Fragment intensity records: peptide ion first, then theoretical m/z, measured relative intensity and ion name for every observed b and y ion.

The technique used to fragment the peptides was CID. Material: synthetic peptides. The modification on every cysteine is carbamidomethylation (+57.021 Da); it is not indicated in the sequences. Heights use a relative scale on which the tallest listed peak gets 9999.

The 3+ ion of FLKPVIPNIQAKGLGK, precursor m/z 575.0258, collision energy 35
261.160 <200> [b2] 374.240 <300> [y4] 389.255 <200> [b3]
398.260 <100> [b7++] 407.761 <200> [y8++] 455.281 <300> [b8++]
486.307 <200> [b4] 502.335 <300> [y5] 511.823 <300> [b9++]
513.309 <1800> [y10++] 585.376 <200> [b5] 611.371 <200> [b11++]
619.385 <400> [y12++] 667.911 <9999> [y13++] 675.419 <200> [b12++]
698.460 <1500> [b6] 701.430 <700> [y7] 703.930 <200> [b13++]
731.959 <2099> [y14++] 760.472 <300> [b14++] 788.982 <200> [b15++]
814.515 <300> [y8] 909.556 <400> [b8] 928.557 <100> [y9]
1025.610 <1200> [y10]

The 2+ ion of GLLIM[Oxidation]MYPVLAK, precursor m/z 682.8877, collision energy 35
218.150 <233> [y2] 284.197 <1860> [b3] 331.234 <698> [y3]
397.281 <1163> [b4] 430.302 <233> [y4] 484.751 <930> [y8++]
527.355 <6513> [y5] 541.293 <5346> [y9++] 544.316 <1628> [b5]
597.835 <5346> [y10++] 654.377 <9999> [y11++] 675.357 <698> [b6]
690.419 <2558> [y6] 821.459 <4650> [y7] 838.420 <3720> [b7]
968.494 <7675> [y8] 1034.541 <930> [b9] 1081.578 <1860> [y9]
1147.625 <1860> [b10] 1218.662 <930> [b11]

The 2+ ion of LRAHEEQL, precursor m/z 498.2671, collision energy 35
239.648 <300> [b4++] 260.160 <200> [y2] 270.192 <200> [b2]
304.169 <100> [b5++] 363.674 <200> [y6++] 368.690 <1000> [b6++]
389.203 <200> [y3] 432.720 <9999> [b7++] 441.725 <1999> [y7++]
478.288 <1100> [b4] 607.331 <600> [b5] 655.305 <100> [y5]
726.342 <300> [y6] 736.374 <1200> [b6] 864.432 <200> [b7]

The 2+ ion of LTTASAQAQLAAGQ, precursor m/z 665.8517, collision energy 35
204.098 <1739> [y2] 215.139 <217> [b2] 275.135 <3043> [y3]
316.187 <217> [b3] 346.172 <3043> [y4] 387.224 <652> [b4]
459.256 <6304> [y5] 474.256 <869> [b5] 545.293 <3043> [b6]
587.315 <5000> [y6] 658.352 <5652> [y7] 673.352 <1087> [b7]
744.389 <3043> [b8] 786.410 <3478> [y8] 857.448 <1522> [y9]
872.447 <4347> [b9] 944.480 <3913> [y10] 985.531 <4565> [b10]
1015.517 <869> [y11] 1056.568 <6738> [b11] 1116.564 <435> [y12]
1127.605 <7611> [b12] 1184.627 <9999> [b13]

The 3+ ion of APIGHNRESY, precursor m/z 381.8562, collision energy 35
169.097 <566> [b2] 182.081 <189> [y1] 403.183 <378> [y6++]
431.694 <1510> [y7++] 481.744 <566> [b9++] 488.236 <9999> [y8++]
536.762 <8870> [y9++]

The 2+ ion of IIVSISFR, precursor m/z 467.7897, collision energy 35
227.175 <3701> [b2] 322.187 <300> [y2] 326.244 <1000> [b3]
354.706 <300> [y6++] 409.219 <1500> [y3] 411.248 <200> [y7++]
413.276 <500> [b4] 522.303 <700> [y4] 526.360 <400> [b5]
609.336 <2400> [y5] 613.392 <200> [b6] 708.404 <9999> [y6]
821.488 <100> [y7]